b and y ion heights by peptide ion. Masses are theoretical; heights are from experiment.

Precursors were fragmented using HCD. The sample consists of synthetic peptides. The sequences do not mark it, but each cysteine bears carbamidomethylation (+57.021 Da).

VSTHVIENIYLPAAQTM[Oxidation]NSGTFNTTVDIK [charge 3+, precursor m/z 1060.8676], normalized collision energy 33
147.113, int 41 y1
260.197, int 45 y2
375.224, int 48 y3
425.214, int 46 b4
440.730, int 16 b8++
474.292, int 20 y4
524.283, int 69 b5
575.340, int 24 y5
637.367, int 42 b6
676.388, int 16 y6
766.409, int 30 b7
790.430, int 24 y7
880.452, int 89 b8
993.536, int 100 b9
1095.568, int 62 y10
1156.600, int 89 b10
1182.600, int 15 y11
1269.684, int 64 b11
1296.643, int 23 y12
1544.726, int 12 y14

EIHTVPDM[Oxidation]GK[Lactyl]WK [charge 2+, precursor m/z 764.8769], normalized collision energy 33
147.113, int 80 y1
333.192, int 38 y2
380.193, int 67 b3
481.241, int 27 b4
590.330, int 10 y4
643.814, int 15 y10++
737.365, int 19 y5
949.445, int 100 y7
1048.513, int 24 y8
1149.561, int 17 y9

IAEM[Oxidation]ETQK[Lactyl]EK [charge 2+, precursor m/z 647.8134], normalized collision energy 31
147.113, int 46 y1
185.128, int 100 b2
276.155, int 30 y2
314.171, int 27 b3
461.206, int 7 b4
476.271, int 47 y3
491.232, int 28 y7++
555.753, int 9 y8++
574.761, int 4 b9++
590.249, int 15 b5
591.271, int 18 y9++
604.330, int 98 y4
691.297, int 4 b6
705.378, int 56 y5
819.355, int 6 b7
834.420, int 72 y6
981.456, int 49 y7
1110.498, int 68 y8
1181.535, int 47 y9